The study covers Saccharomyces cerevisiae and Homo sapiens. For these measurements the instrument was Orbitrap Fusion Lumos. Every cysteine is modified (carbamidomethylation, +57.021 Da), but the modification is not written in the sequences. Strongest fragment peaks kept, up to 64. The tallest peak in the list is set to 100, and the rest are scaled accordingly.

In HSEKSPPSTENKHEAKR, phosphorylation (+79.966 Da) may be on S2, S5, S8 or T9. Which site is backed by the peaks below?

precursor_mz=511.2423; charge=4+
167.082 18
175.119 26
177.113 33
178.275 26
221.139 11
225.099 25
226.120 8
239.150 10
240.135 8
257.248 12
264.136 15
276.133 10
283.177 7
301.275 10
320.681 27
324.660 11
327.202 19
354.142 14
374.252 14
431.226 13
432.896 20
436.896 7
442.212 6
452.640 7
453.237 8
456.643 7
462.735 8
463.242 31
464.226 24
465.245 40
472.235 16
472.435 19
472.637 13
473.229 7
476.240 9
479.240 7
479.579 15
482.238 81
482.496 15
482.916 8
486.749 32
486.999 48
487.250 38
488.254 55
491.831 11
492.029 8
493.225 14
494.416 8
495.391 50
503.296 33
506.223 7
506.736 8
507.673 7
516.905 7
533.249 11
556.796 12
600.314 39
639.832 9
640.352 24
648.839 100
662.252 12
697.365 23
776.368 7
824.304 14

The answer is S5, corresponding to HSEKS[Phospho]PPSTENKHEAKR. b2+ at 225.099, b3+ at 354.142 and b4+ at 482.238: consistent with S5, not with S2. On the basis of y12+++ at 465.245, y10++ at 600.314 and y11++ at 648.839, the site that fits is S5, not S8. The assignment to S5 agrees with y12+++ at 465.245, y10++ at 600.314 and y11++ at 648.839, while the assignment to T9 does not.

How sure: 98%
Interpreted peaks:
m/z 648.839: y11++
m/z 482.238: b4+
m/z 486.999: precursor-H3PO4++++ M+1
m/z 465.245: y12+++
m/z 600.314: y10++
m/z 487.250: precursor-H3PO4++++ M+2
m/z 503.296: y4+
m/z 486.749: precursor-H3PO4++++
m/z 320.681: y5++
m/z 175.119: y1+
m/z 225.099: b2+
m/z 464.226: b4-H2O+
m/z 640.352: y5+
m/z 697.365: y12++
m/z 432.896: y11+++
m/z 374.252: y3+
m/z 354.142: b3+
m/z 556.796: y9++
m/z 324.660: b6-H3PO4++
m/z 276.133: b5-H3PO4++
m/z 639.832: y11-H2O++
m/z 506.736: precursor-H2O++++